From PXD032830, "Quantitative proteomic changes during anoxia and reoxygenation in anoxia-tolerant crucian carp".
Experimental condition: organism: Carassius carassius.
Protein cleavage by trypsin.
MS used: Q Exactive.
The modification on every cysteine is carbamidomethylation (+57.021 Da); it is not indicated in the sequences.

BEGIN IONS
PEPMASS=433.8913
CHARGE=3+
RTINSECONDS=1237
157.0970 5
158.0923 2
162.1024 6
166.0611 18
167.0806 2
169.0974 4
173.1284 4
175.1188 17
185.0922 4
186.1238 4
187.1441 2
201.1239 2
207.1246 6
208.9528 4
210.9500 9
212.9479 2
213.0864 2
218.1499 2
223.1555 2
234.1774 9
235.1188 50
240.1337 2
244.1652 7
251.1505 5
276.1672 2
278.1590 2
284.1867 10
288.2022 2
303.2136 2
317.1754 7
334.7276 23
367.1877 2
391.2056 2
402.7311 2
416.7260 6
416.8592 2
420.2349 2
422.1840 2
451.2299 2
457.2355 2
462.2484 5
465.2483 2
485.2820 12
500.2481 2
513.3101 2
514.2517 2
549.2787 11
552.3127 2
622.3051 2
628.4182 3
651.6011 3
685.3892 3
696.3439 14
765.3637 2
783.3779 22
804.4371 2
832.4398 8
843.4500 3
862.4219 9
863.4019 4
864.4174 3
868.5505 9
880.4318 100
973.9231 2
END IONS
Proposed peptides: {"GKPHPSFSWTR": "99%"}
Mods: none; Bonds covered: 8 of 10; Precursor neutral mass: 1298.652 Da
Interpreted peaks:
* 157.0970 = int(PS-CO)
* 158.0923 = y1-NH3+
* 167.0806 = int(PS-H2O)
* 169.0974 = b2-NH3+
* 175.1188 = y1+
* 185.0922 = int(PS)
* 186.1238 = b2+
* 207.1246 = int(PH-CO)
* 235.1188 = int(PH)
* 276.1672 = y2+
* 420.2349 = b4+
* 462.2484 = y3+
* 500.2481 = y8-H2O++
* 549.2787 = y4+
* 696.3439 = y5+
* 765.3637 = y6-H2O+
* 783.3779 = y6+
* 862.4219 = y7-H2O+
* 863.4019 = y7-NH3+
* 880.4318 = y7+